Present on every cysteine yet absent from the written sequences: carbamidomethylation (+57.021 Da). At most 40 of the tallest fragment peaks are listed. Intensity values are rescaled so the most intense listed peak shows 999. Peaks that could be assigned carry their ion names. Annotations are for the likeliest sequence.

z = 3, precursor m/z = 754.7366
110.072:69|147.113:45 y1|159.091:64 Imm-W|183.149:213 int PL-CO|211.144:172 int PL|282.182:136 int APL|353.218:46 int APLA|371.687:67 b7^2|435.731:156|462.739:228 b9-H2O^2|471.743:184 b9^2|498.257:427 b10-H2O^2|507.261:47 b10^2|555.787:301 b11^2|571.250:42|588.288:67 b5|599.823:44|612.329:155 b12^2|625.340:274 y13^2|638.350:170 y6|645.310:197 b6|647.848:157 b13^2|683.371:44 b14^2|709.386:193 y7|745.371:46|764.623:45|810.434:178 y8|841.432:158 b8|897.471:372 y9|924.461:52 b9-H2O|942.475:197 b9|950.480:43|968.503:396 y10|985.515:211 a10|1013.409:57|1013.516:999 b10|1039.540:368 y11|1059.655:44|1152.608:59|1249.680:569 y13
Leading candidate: RSWSAGPVTAPLAASTASFSAVK
Assignment confidence: very strong
Mods: none | Monoisotopic mass: 2261.1804 Da | Precursor mass error: +3.3 ppm | Measured neutral mass: 2261.188 Da | Order not fixed by the main ion series: R1-A5, S18-V22

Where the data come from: This sample is of Homo sapiens origin. Experimental condition: strain: U2OS; material: cells; method: Q Exactive HF; fraction: F6. Digestion enzyme: trypsin. The data were collected using HCD fragmentation.